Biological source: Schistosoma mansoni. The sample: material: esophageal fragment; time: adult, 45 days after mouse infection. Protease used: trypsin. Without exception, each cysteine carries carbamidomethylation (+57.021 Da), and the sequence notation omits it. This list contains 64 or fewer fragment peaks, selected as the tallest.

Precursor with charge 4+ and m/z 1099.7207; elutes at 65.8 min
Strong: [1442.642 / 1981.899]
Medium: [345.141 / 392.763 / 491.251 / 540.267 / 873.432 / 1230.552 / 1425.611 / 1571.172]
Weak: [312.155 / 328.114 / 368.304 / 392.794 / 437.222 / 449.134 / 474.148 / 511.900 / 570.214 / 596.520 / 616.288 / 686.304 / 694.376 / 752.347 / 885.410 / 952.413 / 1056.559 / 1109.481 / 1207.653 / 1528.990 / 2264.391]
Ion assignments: y3 = 491.251 | y7 = 873.432 | y7^2+ = 437.222 | y11 = 1230.552 | y13 = 1442.642 | y16^2+ = 885.410 | y18 = 1981.899 | y26^3+ = 952.413 | b3 = 345.141 | y5-NH3 = 686.304 | y13-NH3 = 1425.611 | b3-NH3 = 328.114 | int PDV = 312.155 | int DSDM = 449.134 | int PDVLD = 540.267 | int PDANGD = 570.214
Assignment: TQDSDMDGLLNHVDEDDDNDGIPDVLDPDANGDGIPDCRR (prob. 0.60)
Neutral mass: 4394.854 Da